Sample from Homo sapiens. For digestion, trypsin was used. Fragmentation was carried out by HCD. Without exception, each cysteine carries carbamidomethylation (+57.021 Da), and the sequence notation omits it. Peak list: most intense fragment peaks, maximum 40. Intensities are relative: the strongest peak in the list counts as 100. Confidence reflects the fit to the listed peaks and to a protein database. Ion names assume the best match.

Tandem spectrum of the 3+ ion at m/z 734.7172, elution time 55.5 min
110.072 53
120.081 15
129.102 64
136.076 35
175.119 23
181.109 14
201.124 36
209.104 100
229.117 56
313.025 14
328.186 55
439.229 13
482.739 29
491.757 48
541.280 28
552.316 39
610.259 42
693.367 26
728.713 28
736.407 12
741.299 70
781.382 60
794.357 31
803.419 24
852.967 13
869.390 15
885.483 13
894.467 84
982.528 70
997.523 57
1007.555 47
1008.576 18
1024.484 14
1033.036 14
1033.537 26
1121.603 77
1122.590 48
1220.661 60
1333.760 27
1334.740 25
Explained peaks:
175.119: y1
439.229: y3
552.316: y4
781.382: y6
894.467: y7
1007.555: y8
1121.603: y9
1220.661: y10
1333.760: y11
997.523: y18^2
1033.036: y19^2
209.104: b2
610.259: b7
741.299: b8
869.390: b9
541.280: b11^2
482.739: b10-H2O^2
181.109: a2
728.713: precursor-H2O^3
201.124: int(DL-CO)
229.117: int(DL)
110.072: H immonium
136.076: Y immonium
1033.537: y19^2+i
Sequences that fit:
* HASGEGAMKIVNLLNDLYTR: 0.99
Mods: none | Formula: C95H156N28O30S | Precursor error: +1.6 ppm | Intensity explained: 68% | Protein match: Guanylate cyclase soluble subunit beta-1 (GUCY1B1, Q02153) | Location: 437-456 | Residues whose order the peaks leave open: S3-A7, N15-D16, Y18-T19